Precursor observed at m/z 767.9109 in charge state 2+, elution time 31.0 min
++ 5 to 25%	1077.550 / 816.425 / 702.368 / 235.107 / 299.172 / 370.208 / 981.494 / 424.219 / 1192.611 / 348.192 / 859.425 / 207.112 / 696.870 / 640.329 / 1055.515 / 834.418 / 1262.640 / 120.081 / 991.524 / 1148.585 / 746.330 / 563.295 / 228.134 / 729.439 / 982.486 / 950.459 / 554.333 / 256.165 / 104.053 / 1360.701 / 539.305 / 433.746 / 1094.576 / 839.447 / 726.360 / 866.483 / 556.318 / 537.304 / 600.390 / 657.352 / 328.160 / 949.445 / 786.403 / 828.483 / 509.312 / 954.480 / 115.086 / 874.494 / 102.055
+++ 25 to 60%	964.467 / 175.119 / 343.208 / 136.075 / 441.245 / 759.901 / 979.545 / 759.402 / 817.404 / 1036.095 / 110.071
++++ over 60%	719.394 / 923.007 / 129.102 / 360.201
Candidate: AALNALFDYGRPAR (very strong, 99%)
Modified residues: none; Bond coverage: 9 of 13; Taxon: Akkermansia muciniphila; Measured neutral mass: 1533.807 Da
What each peak is: 175.119 is y1 +R | 343.208 is y3 +PA | 719.394 is y6 +YGR | 834.418 is y7 +D | 981.494 is y8 +F | 1094.576 is y9 +L | 640.329 is y11(2+) +NA | 696.870 is y12(2+) +L | 256.165 is b3 +AAL | 370.208 is b4 +N | 441.245 is b5 +A | 554.333 is b6 +L | 816.425 is b8 +FD | 1192.611 is b11 +YGR | 1360.701 is b13 +PA | 539.305 is y5-17 | 702.368 is y6-17 | 964.467 is y8-17 | 1077.550 is y9-17 | 1148.585 is y10-17 | 424.219 is b5-17 | 537.304 is b6-17 | 115.086 is a2 | 759.402 is precursor-17(2+) | 228.134 is internal-LN | 299.172 is internal-ALN | 120.081 is immonium F | 136.075 is immonium Y | 759.901 is precursor-17(2+) isotope

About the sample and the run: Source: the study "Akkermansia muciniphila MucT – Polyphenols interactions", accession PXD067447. This one is from Akkermansia muciniphila ATCC BAA-835. Conditions of this sample: strain: MucT (ATCC BAA-835); material: cells; medium: basal medium; treatment: vehicle control; time: 21 h. The sample was digested using trypsin. Setup: Orbitrap Exploris 480, HCD.